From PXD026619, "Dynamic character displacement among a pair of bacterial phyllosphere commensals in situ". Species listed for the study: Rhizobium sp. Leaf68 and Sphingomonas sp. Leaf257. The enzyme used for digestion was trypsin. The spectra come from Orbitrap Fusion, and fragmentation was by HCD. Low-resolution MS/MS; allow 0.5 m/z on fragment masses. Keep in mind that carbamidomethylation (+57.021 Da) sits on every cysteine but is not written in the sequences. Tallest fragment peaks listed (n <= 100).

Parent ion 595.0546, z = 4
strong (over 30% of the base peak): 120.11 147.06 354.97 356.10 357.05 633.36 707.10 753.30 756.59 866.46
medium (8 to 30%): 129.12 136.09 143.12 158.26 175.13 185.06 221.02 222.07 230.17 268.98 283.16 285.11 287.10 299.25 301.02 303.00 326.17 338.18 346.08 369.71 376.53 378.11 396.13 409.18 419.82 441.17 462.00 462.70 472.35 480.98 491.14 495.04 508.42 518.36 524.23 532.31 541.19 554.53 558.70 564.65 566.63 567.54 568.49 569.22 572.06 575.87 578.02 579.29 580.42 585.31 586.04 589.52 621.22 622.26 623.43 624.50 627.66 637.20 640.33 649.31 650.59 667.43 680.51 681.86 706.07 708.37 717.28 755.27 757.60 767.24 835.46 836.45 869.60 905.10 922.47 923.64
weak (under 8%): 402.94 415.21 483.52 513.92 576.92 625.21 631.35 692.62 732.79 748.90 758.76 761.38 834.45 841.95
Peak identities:
ion	m/z
F immonium	120.11
Y immonium	136.09
y1	175.13
b5²⁺	285.11
b3	301.02
y2	338.18
y3	409.18
b4-NH3	415.21
b9²⁺	483.52
y4	508.42
b5	569.22
y10²⁺	575.87
y5	579.29
y5+i	580.42
y11²⁺	633.36
b6	640.33
y12²⁺	707.10
b7	753.30
y13²⁺	756.59
y7	835.46
b8	866.46
y15²⁺	869.60
y16²⁺	905.10
y8	922.47
y8+i	923.64
First choice: DNAMHALIVFDDLSKQAVAYR
Confidence in the match: 0.99
Runners-up: none
Mods: none
Monoisotopic mass: 2376.1896 Da
Matched intensity: 35%
Bonds covered: 15 of 20
Protein match: ATP synthase subunit alpha (atpA, A0A147HS48)